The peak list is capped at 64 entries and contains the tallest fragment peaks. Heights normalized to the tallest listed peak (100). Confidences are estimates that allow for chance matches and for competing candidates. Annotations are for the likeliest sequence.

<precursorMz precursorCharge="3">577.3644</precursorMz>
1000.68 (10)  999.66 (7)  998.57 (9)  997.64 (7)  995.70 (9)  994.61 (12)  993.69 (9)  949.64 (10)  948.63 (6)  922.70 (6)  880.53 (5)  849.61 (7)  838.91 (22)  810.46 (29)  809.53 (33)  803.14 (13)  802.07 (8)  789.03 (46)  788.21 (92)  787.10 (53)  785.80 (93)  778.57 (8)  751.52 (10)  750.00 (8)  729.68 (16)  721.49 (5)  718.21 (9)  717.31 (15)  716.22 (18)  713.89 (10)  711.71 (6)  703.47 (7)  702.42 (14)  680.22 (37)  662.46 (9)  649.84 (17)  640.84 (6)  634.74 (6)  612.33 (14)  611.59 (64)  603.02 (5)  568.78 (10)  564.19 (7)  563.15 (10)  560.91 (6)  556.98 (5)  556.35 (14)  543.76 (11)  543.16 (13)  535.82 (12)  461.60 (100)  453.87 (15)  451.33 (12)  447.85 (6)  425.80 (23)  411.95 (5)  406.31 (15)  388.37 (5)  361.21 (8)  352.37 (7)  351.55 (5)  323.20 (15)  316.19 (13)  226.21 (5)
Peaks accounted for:
y1+ +K[TMTpro] 451.33
y1++ 226.21
y2+ +C[Carbamidomethyl] 611.59
y4+ +PT 809.53
y5+ +A 880.53
y6+ +L 993.69
b2++ +[TMTpro]-K[TMTpro]L 425.80
b3++ +A 461.60
b4-H2O+ 1000.68
Candidate: [TMTpro]-K[TMTpro]LAPTC[Carbamidomethyl]K[TMTpro]
Estimated confidence: 0.95
Theoretical neutral mass: 1729.0742 Da
Error: -1.6 ppm
Explained intensity: 24%
Backbone bonds with an ion: 5 of 6
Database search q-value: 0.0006
Protein match: Protein Niban 2 (NIBAN2, Q96TA1)
Position in protein: 507-513
Stretches of unproven order: P4-T5

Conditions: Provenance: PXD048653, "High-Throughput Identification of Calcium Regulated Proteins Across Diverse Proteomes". The sample material stems from Homo sapiens. Conditions of this sample: strain: HEK293T; material: cell lysate, soluble fraction after heating; treatment: thermal gradient 42-62 °C (PISA); fraction: 3. The protease used was trypsin. Recorded with CID fragmentation (instrument: Orbitrap Eclipse). MS2 resolution: low (0.5 m/z tolerance).